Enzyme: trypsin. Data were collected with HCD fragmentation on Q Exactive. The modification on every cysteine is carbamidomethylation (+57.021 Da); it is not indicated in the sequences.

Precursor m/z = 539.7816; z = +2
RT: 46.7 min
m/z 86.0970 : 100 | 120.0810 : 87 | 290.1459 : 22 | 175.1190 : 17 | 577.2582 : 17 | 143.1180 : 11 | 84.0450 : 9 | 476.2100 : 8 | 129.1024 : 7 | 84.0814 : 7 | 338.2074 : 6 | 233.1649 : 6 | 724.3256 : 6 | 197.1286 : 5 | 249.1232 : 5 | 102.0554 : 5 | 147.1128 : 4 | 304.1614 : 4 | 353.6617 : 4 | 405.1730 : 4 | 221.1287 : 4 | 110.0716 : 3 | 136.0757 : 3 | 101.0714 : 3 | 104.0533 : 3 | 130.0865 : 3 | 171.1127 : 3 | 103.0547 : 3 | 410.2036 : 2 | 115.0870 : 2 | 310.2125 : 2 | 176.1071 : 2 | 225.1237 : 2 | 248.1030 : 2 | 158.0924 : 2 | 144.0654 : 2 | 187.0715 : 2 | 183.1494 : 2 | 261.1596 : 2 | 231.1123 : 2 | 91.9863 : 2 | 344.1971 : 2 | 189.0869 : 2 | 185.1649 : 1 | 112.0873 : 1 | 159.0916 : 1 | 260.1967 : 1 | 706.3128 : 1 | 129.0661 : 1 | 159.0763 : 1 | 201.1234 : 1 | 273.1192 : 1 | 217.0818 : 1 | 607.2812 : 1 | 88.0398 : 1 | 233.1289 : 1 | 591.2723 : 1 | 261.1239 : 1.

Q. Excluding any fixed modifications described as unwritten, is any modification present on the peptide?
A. No.

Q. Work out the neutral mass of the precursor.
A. The value is 1077.549 Da, the product of (m/z − 1.00728) and 2.

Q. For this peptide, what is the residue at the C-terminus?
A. Arginine, i.e. R.

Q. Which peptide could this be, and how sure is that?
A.
  QLLFTADDR, probability 99%

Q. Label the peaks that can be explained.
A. 84.0450 -> immonium Q-NH3 | 86.0970 -> immonium L/I | 88.0398 -> immonium D | 101.0714 -> a(1) | 112.0873 -> immonium R-NH3 | 120.0810 -> immonium F | 158.0924 -> y(1)-NH3 | 159.0763 -> internal AD-CO | 175.1190 -> y(1) | 187.0715 -> internal AD | 221.1287 -> internal FT-CO | 225.1237 -> b(2)-NH3 | 231.1123 -> internal FT-H2O | 233.1649 -> internal LF-CO | 249.1232 -> internal FT | 261.1596 -> internal LF | 273.1192 -> y(2)-NH3 | 290.1459 -> y(2) | 338.2074 -> b(3)-NH3 | 353.6617 -> y(6)-H2O(2+) | 405.1730 -> y(3) | 410.2036 -> y(7)-H2O(2+) | 476.2100 -> y(4) | 577.2582 -> y(5) | 706.3128 -> y(6)-H2O | 724.3256 -> y(6)

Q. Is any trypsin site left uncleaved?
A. None present.

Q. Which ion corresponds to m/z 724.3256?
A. The peak at m/z 724.3256 is assigned to y(6), which represents the last 6 residues (FTADDR), charge 1+.

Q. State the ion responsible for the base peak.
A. You are looking at immonium L/I at m/z 86.0970, which corresponds to the immonium ion of leucine or isoleucine.